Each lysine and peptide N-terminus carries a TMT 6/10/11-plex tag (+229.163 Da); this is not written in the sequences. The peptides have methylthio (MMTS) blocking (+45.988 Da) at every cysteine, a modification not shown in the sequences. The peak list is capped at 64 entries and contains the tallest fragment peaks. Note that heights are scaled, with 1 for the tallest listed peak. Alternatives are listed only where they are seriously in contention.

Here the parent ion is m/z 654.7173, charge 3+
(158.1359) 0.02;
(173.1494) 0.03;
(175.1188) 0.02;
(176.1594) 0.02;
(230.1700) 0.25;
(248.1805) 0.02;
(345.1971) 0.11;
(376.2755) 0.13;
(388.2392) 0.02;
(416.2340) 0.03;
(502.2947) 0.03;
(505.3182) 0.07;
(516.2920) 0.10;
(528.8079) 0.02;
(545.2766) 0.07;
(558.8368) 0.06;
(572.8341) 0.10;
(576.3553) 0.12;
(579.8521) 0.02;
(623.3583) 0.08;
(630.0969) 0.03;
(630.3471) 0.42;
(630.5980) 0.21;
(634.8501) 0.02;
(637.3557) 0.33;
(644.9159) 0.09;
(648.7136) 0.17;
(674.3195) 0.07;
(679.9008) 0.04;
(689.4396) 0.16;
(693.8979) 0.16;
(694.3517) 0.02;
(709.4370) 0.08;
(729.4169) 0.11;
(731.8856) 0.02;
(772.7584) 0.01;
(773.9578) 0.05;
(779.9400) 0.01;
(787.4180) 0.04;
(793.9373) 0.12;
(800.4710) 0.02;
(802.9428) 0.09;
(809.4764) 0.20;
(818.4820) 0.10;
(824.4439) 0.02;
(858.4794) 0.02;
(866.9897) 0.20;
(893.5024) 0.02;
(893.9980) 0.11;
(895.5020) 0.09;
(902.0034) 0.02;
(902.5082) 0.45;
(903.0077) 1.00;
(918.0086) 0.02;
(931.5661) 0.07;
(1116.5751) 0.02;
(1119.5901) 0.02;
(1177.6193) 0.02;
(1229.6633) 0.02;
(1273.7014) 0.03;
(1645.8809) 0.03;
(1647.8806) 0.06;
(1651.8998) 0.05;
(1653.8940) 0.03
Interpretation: DAQ(+0.98)EKLELAEK
Est. probability: 99%
Mods: deamidation on Q3
Measured neutral mass: 1961.130 Da
Order not fixed by the main ion series: none
Peaks accounted for: 376.2755 -> y1; 505.3182 -> y2; 576.3553 -> y3; 689.4396 -> y4; 818.4820 -> y5; 931.5661 -> y6; 644.9159 -> y7++; 709.4370 -> y8++; 773.9578 -> y9++; 809.4764 -> y10++; 345.1971 -> b1; 416.2340 -> b2; 545.2766 -> b3; 674.3195 -> b4; 516.2920 -> b5++; 572.8341 -> b6++; 1273.7014 -> b7; 637.3557 -> b7++; 693.8979 -> b8++; 729.4169 -> b9++; 793.9373 -> b10++; 800.4710 -> y5-H2O; 388.2392 -> a2; 648.7136 -> prec-H2O+++; 230.1700 -> tag ion

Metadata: Organism of origin: Mus musculus. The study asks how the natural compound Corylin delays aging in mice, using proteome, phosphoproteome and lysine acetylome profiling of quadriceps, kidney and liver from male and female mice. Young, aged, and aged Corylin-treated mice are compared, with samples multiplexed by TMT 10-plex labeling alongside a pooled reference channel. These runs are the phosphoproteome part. Sample conditions: strain: C57BL/6J; material: quadriceps muscle; extract: TiO2 phosphopeptide enrichment (acetyl-lysine flow-through); sex: female; mixed groups: young, aged, aged + Corylin, pooled reference. Protease: trypsin. Spectrometer: Orbitrap Fusion Lumos.